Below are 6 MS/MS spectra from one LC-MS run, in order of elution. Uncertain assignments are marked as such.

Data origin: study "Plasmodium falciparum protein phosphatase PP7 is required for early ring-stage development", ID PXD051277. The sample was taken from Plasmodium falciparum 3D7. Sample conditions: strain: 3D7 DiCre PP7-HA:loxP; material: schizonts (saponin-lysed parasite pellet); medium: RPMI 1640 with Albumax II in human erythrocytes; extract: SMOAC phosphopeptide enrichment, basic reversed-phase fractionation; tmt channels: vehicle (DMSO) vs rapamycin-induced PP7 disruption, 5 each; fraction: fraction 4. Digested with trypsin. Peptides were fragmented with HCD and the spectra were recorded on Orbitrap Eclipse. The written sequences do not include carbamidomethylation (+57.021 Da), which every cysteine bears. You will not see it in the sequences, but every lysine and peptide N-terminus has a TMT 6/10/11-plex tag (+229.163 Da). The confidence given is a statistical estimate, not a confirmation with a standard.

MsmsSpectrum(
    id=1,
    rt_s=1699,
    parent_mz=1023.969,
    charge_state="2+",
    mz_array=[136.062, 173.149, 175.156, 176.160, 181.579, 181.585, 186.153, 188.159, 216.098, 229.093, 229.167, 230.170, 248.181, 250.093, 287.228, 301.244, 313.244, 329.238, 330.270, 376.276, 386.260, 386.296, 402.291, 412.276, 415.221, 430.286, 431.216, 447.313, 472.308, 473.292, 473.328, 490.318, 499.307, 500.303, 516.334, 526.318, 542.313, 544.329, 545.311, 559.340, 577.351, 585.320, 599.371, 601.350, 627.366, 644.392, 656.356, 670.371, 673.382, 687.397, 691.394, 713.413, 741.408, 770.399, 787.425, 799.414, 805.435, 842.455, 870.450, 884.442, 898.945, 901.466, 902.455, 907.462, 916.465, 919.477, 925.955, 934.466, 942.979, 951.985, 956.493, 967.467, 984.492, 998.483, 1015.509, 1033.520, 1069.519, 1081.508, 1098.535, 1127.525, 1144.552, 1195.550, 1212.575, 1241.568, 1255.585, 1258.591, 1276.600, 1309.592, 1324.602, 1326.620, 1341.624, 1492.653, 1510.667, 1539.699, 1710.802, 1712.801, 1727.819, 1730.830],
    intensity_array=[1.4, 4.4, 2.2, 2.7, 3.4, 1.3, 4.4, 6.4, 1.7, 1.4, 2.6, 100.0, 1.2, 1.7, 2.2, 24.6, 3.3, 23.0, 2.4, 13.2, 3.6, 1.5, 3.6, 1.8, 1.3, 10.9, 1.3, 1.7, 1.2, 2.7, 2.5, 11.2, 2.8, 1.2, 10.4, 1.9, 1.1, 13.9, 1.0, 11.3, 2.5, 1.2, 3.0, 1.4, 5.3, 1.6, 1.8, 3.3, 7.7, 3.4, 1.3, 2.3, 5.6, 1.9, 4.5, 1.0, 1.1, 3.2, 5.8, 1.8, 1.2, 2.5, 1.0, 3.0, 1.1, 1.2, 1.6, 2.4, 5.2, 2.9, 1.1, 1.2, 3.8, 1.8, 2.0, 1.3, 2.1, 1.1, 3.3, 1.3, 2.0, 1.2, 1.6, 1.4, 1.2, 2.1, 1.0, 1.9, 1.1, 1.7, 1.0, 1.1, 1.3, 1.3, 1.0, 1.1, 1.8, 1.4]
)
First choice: VTNM(+15.99)NENNNNS(+79.97)NK, 0.95 / VT(+79.97)NM(+15.99)NENNNNSNK, 0.05
Protein's organism: Plasmodium falciparum; Observed mass: 2045.923 Da
Fragment assignments under the best match: whole tag = 230.170; a_1 = 301.244; b_1 = 329.238; y_1 = 376.276; a_2 = 402.291; b_2-H2O = 412.276; b_2 = 430.286; y_2-H2O = 472.308; y_2-NH3 = 473.292; y_2 = 490.318; a_3 = 516.334; b_3-H2O = 526.318; b_3 = 544.329; y_3-H3PO4 = 559.340; b_4-CH4SO = 627.366; y_4-H3PO4 = 673.382; b_5-CH4SO = 741.408; y_5-H3PO4 = 787.425; b_6-CH4SO = 870.450; y_6-H3PO4 = 901.466; b_7-CH4SO = 984.492; y_7-H3PO4 = 1015.509; b_8-CH4SO = 1098.535; y_8-H3PO4 = 1144.552; b_9-CH4SO = 1212.575; b_10-CH4SO = 1326.620

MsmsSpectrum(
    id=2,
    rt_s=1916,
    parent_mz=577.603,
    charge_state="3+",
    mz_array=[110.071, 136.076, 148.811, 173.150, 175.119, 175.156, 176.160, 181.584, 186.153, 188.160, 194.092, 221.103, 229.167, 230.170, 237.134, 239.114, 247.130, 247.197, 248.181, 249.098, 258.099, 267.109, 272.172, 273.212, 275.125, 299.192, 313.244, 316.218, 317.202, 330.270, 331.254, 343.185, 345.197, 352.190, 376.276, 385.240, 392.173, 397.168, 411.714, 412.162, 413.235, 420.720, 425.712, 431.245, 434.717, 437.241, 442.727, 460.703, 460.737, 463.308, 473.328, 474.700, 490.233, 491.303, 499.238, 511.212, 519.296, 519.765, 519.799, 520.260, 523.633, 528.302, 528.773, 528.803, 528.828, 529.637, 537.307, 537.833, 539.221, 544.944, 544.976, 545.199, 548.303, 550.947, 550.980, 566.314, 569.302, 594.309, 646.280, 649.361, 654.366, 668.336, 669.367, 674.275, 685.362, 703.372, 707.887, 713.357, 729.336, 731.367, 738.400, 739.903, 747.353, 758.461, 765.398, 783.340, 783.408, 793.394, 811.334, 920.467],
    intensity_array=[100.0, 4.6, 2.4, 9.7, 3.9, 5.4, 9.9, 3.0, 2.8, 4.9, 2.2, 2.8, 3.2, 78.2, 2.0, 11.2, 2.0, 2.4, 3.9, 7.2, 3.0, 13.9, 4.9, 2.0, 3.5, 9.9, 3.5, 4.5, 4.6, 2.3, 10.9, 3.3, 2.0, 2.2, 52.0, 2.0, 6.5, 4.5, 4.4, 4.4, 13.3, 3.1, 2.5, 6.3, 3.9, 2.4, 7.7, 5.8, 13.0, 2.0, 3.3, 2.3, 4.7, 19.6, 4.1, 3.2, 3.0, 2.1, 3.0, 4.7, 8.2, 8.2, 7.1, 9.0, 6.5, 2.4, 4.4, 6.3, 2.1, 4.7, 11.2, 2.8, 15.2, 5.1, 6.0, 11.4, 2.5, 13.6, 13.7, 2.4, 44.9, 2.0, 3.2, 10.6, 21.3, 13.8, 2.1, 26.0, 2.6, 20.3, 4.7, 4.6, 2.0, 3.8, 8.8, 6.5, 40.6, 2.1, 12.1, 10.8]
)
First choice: S(+79.97)NYHHEYDK, 0.99
Protein's organism: Plasmodium falciparum; Observed mass: 1729.787 Da
Fragment assignments: imm(H) = 110.071; imm(Y) = 136.076; whole tag = 230.170; internal-HE-CO = 239.114; internal-HH-CO = 247.130; internal-HE-H2O = 249.098; internal-HE = 267.109; internal-HH = 275.125; y_1 = 376.276; b_1 = 397.168; b_2-H3PO4 = 413.235; b_5-H3PO4 2+ = 425.712; y_5 2+ = 460.737; b_5 2+ = 474.700; b_6-H3PO4 2+ = 490.233; y_2 = 491.303; b_2 = 511.212; y_6-H2O 2+ = 520.260; b_6 2+ = 539.221; precursor-H3PO4 3+ = 544.944; internal-HEYD = 545.199; a_3 = 646.280; y_3 = 654.366; b_3 = 674.275; b_4-H3PO4 = 713.357; y_4-H2O = 765.398; a_4 = 783.340; y_4 = 783.408; b_4 = 811.334; y_5 = 920.467

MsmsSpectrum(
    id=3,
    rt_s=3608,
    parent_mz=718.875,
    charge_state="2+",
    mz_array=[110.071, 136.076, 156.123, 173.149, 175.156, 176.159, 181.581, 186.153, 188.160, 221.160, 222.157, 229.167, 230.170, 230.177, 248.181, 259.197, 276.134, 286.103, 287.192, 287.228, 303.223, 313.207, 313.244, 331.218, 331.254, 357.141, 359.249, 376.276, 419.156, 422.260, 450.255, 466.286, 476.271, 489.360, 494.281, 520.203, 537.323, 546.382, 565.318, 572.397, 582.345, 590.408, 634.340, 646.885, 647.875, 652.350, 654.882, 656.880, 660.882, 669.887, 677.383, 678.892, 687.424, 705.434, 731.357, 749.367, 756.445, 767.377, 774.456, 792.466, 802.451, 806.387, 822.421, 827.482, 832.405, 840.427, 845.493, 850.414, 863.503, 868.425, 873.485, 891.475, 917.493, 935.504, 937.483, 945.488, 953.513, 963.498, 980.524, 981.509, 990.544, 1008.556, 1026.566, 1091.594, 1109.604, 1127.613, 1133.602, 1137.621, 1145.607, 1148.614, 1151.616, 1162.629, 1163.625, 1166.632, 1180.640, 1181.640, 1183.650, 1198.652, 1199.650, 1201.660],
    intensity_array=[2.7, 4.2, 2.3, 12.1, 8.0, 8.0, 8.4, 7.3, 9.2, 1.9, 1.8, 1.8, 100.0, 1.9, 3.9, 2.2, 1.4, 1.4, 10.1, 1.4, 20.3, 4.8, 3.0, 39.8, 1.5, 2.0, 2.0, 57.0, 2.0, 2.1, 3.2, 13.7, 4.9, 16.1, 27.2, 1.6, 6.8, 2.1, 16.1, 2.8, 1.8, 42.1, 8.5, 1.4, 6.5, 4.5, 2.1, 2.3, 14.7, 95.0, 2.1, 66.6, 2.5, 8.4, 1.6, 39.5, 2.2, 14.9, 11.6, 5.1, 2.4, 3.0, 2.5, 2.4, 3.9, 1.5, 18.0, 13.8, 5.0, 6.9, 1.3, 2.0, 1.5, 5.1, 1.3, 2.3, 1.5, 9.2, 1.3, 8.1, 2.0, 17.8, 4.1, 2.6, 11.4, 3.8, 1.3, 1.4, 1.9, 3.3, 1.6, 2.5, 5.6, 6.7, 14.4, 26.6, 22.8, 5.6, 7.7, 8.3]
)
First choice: TYAS(+79.97)DTIK, 0.90 / TYASDT(+79.97)IK, 0.10
Protein's organism: Plasmodium falciparum; Observed mass: 1435.735 Da
Fragment assignments under the best match: imm(Y) = 136.076; whole tag = 230.170; a_1 = 303.223; b_1 = 331.218; y_1-NH3 = 359.249; y_1 = 376.276; a_2 = 466.286; b_2-H2O = 476.271; y_2 = 489.360; b_2 = 494.281; a_3 = 537.323; b_3 = 565.318; y_3-H2O = 572.397; y_3 = 590.408; b_4-H3PO4 = 634.340; precursor-H3PO4 2+ = 669.887; y_4-H2O = 687.424; y_4 = 705.434; b_5-H3PO4 = 749.367; y_5-H3PO4 = 774.456; y_6-H3PO4 = 845.493; b_6-H3PO4 = 850.414; b_7-H3PO4 = 963.498; y_7-H3PO4 = 1008.556

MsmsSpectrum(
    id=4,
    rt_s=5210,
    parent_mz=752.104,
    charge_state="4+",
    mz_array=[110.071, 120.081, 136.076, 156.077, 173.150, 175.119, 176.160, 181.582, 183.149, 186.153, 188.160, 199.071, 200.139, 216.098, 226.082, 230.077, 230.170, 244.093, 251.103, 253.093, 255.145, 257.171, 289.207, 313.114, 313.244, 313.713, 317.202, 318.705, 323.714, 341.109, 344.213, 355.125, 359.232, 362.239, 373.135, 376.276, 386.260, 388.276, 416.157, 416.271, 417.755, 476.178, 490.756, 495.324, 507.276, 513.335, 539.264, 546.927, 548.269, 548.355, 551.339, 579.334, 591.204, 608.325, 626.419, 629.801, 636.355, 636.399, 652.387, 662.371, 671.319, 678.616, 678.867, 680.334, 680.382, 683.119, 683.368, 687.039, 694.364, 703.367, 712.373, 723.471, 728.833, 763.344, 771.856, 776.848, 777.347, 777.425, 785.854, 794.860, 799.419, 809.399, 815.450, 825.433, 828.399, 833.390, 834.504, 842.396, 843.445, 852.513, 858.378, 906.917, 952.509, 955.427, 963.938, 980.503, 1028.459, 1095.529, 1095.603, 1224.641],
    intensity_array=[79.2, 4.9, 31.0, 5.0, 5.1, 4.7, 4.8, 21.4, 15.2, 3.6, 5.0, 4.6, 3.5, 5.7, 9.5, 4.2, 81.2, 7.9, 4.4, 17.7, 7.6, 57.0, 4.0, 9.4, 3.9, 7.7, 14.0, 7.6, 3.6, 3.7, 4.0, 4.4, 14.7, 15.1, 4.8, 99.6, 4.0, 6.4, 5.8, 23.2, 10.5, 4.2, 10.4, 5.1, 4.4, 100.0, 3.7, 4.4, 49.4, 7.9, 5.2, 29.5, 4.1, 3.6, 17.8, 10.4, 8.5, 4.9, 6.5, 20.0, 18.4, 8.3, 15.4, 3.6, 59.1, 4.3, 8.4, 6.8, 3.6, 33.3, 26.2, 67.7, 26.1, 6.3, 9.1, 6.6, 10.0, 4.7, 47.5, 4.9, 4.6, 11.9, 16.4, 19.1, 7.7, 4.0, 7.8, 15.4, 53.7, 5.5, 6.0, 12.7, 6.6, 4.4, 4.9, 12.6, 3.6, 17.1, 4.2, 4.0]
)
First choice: SVYTYHDYT(+79.97)DNLENEEPIHK, 0.99
Protein's organism: Plasmodium falciparum; Observed mass: 3004.387 Da
Fragment assignments: imm(H) = 110.071; imm(Y) = 136.076; internal-EN-CO = 216.098; internal-EN-H2O = 226.082; internal-DN = 230.077; whole tag = 230.170; internal-EN = 244.093; internal-HD = 253.093; y_2 2+ = 257.171; a_1 = 289.207; y_3 2+ = 313.713; b_1 = 317.202; internal-ENE-H2O = 355.125; y_4 2+ = 362.239; internal-ENE = 373.135; y_1 = 376.276; a_2 = 388.276; internal-YHD = 416.157; b_2 = 416.271; y_5-H2O 2+ = 417.755; b_6 2+ = 490.756; y_2-H2O = 495.324; y_2 = 513.335; b_7-H2O 2+ = 539.264; b_7 2+ = 548.269; a_3 = 551.339; b_3 = 579.334; y_3 = 626.419; b_8 2+ = 629.801; a_4 = 652.387; b_4-H2O = 662.371; b_9-H3PO4 2+ = 671.319; b_4 = 680.382; y_4 = 723.471; b_10-H3PO4 2+ = 728.833; b_11-H3PO4 2+ = 785.854; a_5 = 815.450; b_5-H2O = 825.433; y_5-H2O = 834.504; b_12-H3PO4 2+ = 842.396; b_5 = 843.445; y_5 = 852.513; b_13-H3PO4 2+ = 906.917; a_6 = 952.509; b_14-H3PO4 2+ = 963.938; b_6 = 980.503; b_15-H3PO4 2+ = 1028.459; b_7 = 1095.529; y_7 = 1095.603; y_8 = 1224.641

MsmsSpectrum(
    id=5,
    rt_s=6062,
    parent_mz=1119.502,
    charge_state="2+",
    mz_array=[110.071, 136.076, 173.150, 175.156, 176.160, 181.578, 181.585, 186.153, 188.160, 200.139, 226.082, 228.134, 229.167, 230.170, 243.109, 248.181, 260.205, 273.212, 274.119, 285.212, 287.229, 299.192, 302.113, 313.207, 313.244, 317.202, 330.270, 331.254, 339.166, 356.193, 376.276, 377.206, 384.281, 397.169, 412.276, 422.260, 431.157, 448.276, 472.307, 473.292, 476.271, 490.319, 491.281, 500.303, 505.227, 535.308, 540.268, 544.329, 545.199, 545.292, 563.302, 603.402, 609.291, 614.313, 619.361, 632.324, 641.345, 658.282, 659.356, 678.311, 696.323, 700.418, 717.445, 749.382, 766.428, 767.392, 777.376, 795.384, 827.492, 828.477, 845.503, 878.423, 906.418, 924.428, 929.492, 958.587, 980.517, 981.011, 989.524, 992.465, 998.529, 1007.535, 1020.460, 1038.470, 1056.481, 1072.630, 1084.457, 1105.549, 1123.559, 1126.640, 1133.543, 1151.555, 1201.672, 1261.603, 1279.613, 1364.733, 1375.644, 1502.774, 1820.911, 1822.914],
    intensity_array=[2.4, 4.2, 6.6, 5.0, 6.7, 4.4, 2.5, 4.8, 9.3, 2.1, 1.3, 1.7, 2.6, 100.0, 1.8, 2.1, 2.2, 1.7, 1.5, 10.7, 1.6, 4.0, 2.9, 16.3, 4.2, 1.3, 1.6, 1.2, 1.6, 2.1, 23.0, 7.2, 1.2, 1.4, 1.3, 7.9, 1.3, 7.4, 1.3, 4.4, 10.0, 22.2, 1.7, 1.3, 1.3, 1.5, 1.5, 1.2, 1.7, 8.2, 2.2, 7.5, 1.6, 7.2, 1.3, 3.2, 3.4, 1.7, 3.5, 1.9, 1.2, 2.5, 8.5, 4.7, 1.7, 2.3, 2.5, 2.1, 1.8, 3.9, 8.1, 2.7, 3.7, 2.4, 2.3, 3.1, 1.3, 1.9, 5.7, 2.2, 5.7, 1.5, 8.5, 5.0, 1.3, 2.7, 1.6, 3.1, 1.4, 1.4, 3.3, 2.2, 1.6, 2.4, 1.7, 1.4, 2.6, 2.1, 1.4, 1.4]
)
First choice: M(+15.99)YS(+79.97)SY(+79.97)ENIQNINK, 0.55 / M(+15.99)YS(+79.97)S(+79.97)YENIQNINK, 0.30 / M(+15.99)YSS(+79.97)Y(+79.97)ENIQNINK, 0.15
Protein's organism: Plasmodium falciparum; Observed mass: 2236.989 Da
Fragment assignments under the best match: imm(Y) = 136.076; whole tag = 230.170; internal-NIQ = 356.193; y_1 = 376.276; b_1 = 377.206; y_2-H2O = 472.307; y_2-NH3 = 473.292; b_2-CH4SO = 476.271; y_2 = 490.319; b_2 = 540.268; y_3 = 603.402; b_3-H3PO4 = 609.291; b_4-H3PO4 = 696.323; y_4-NH3 = 700.418; y_4 = 717.445; y_5-NH3 = 828.477; y_5 = 845.503; y_6 = 958.587; y_7 = 1072.630; y_8 = 1201.672

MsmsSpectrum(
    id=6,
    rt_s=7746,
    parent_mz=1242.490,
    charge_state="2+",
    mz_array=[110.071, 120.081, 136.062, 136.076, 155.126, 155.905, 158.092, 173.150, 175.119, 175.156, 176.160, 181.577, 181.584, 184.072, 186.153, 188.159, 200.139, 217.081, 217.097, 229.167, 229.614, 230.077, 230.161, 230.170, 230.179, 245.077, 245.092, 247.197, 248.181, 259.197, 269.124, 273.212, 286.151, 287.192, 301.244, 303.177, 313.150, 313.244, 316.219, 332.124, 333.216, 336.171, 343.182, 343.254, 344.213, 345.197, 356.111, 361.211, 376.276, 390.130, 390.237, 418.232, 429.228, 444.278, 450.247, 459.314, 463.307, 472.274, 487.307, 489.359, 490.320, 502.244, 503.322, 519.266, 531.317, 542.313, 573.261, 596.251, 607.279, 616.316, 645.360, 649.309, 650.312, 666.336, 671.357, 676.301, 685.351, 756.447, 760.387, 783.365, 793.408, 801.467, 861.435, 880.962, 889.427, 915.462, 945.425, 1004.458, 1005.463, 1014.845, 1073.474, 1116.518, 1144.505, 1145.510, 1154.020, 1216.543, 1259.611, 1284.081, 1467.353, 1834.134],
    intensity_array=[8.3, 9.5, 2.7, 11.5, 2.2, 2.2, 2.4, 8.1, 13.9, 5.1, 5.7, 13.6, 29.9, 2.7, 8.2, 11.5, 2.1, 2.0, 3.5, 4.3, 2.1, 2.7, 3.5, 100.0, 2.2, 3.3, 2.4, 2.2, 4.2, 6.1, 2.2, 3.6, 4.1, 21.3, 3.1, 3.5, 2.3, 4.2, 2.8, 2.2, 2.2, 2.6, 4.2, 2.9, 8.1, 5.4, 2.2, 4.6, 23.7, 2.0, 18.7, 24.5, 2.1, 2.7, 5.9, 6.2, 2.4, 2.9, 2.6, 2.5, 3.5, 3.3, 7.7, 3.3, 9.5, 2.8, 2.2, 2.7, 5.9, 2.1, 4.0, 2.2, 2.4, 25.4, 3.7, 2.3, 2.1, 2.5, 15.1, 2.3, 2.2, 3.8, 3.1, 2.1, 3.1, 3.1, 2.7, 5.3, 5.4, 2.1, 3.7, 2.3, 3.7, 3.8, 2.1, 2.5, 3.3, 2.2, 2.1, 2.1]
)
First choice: GMINDEDS(+79.97)AAEYDFS(+79.97)FQR, 0.90 / GMINDEDSAAEY(+79.97)DFS(+79.97)FQR, 0.05
Protein's organism: Plasmodium falciparum; Observed mass: 2482.965 Da
Fragment assignments under the best match: imm(F) = 120.081; imm(Y) = 136.076; y_1-NH3 = 158.092; y_1 = 175.119; whole tag = 230.170; a_1 = 259.197; y_2-NH3 = 286.151; b_1 = 287.192; y_2 = 303.177; a_2 = 390.237; b_2 = 418.232; y_3 = 450.247; a_3 = 503.322; y_4-H3PO4 = 519.266; b_3 = 531.317; b_4 = 645.360; y_5-H3PO4 = 666.336; b_5 = 760.387; a_6 = 861.435; b_6 = 889.427; b_7 = 1004.458; b_7 isotope = 1005.463; b_8-H3PO4 = 1073.474; b_9-H3PO4 = 1144.505; b_9-H3PO4 isotope = 1145.510